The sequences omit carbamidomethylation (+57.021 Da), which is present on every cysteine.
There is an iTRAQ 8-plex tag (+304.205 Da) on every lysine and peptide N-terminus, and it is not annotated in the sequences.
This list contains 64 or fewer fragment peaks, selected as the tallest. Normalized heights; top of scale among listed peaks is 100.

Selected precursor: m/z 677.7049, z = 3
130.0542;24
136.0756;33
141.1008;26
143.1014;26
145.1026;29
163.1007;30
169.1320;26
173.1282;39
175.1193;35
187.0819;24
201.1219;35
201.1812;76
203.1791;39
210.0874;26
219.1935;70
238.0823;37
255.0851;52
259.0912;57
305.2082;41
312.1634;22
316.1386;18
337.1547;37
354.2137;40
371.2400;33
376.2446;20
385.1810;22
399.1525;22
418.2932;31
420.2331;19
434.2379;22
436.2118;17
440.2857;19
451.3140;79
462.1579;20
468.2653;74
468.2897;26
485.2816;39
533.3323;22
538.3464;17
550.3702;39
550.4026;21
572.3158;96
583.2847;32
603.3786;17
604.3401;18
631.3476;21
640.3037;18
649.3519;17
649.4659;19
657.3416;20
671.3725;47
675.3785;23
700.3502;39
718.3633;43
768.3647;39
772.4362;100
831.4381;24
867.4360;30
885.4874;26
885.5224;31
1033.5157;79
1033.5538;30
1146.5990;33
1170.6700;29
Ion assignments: y1 175.1193, y3 371.2400, y4 485.2816, y5 572.3158, y6 671.3725, y7 772.4362, y8 885.5224, b2 631.3476, b3 718.3633, b6 1033.5157, b7 1146.5990, y3-NH3 354.2137, y4-NH3 468.2653, b3-H2O 700.3502, a1 440.2857, Imm-Y 136.0756
Rank 1: YYSLSDLLTVSNPVR
Confidence: 99%
Also possible: nothing close
Calculated mass: 2030.0991 Da
Precursor mass error: -3.1 ppm
Share of listed intensity explained: 34%
Backbone bonds with an ion: 10 of 14
Observed mass: 2030.093 Da
Order not shown by the fragments: Y1-Y2, L4-D6, P13-V14

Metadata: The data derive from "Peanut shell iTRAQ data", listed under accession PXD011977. The specimen is from Arachis hypogaea. The sample: run type: fraction series; material: shell; extract: high-pH reversed-phase peptide fraction; itraq channels: mixed treatment conditions. Digestion protease: trypsin. Run on TripleTOF 5600.